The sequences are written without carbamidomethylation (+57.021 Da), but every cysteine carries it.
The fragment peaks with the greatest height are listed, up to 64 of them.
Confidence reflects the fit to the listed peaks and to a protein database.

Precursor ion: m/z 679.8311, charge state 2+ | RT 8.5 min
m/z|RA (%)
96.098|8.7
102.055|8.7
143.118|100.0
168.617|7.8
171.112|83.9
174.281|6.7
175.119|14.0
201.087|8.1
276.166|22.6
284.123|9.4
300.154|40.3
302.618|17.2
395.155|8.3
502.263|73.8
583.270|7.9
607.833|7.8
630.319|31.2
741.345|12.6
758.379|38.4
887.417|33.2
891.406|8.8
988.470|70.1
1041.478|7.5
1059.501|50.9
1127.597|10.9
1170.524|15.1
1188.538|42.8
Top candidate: AVEATEQQPETR
Estimated confidence: near certain, 99%
Also possible: n/a
Elemental formula: C55H91N17O23
Calculated monoisotopic mass: 1357.6474 Da
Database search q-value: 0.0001
Protein match: Eisosome protein 1 (ASPBRDRAFT_45014, A0A1L9UGF9)
Protein's organism: Aspergillus brasiliensis
Residues whose order the peaks leave open: A1-V2, P9-E10
Labelled peaks:
mz,ion
102.06,E immonium
143.12,a(2)
171.11,b(2)
175.12,y(1)
201.09,internal EA
276.17,y(2)
300.15,b(3)
502.26,y(4)
583.27,b(6)-H2O
630.32,y(5)
741.35,y(6)-NH3
758.38,y(6)
887.42,y(7)
988.47,y(8)
1041.48,y(9)-H2O
1059.50,y(9)
1170.52,y(10)-H2O
1188.54,y(10)

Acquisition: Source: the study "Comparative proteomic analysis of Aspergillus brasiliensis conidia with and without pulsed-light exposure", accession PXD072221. The sample material stems from Aspergillus brasiliensis CBS 101740. Experimental condition: strain: CBS 101740; material: conidia; treatment: pulsed light; dose: 1.24 J/cm2. Peptides were produced with trypsin as the protease. Run on Q Exactive HF.